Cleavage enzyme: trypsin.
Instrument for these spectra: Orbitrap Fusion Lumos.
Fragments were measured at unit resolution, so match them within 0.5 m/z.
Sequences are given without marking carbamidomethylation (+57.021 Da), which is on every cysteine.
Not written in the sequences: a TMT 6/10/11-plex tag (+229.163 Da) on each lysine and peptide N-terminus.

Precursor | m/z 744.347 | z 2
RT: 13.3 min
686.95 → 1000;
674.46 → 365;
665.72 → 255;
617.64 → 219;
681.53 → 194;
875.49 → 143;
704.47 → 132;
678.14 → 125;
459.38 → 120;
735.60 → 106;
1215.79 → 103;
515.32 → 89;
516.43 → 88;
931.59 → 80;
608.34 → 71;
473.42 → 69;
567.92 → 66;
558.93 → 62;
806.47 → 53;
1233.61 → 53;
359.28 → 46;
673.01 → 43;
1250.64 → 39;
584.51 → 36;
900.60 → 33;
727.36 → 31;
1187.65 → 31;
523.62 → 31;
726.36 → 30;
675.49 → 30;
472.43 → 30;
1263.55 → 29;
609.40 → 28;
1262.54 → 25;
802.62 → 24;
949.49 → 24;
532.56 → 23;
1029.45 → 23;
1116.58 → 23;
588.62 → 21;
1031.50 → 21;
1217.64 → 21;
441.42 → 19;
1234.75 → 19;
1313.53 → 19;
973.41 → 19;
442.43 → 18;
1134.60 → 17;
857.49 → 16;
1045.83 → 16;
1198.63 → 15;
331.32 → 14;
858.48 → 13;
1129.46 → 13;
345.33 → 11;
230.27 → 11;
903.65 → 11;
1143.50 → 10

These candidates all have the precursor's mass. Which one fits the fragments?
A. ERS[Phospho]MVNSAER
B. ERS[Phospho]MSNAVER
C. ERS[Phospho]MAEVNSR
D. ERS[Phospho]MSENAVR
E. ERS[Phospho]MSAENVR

Option D: ERS[Phospho]MSENAVR. Matching b and y ions: 7 for A, 9 for B, 8 for C, 13 for D and 9 for E.

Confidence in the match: high
Fragment assignments:
m/z 875.49: y8-H3PO4+
m/z 459.38: y4+
m/z 735.60: precursor-H2O++
m/z 1215.79: b9-H3PO4+
m/z 515.32: b2+
m/z 931.59: b6-H3PO4+
m/z 558.93: b8-H3PO4++
m/z 806.47: y7+
m/z 359.28: b1+
m/z 584.51: b3-H3PO4+
m/z 900.60: b5+
m/z 802.62: b5-H3PO4+
m/z 1029.45: b6+
m/z 1116.58: b8-H3PO4+
m/z 1031.50: y9-H3PO4+
m/z 331.32: a1+
m/z 345.33: y3+
m/z 1143.50: b7+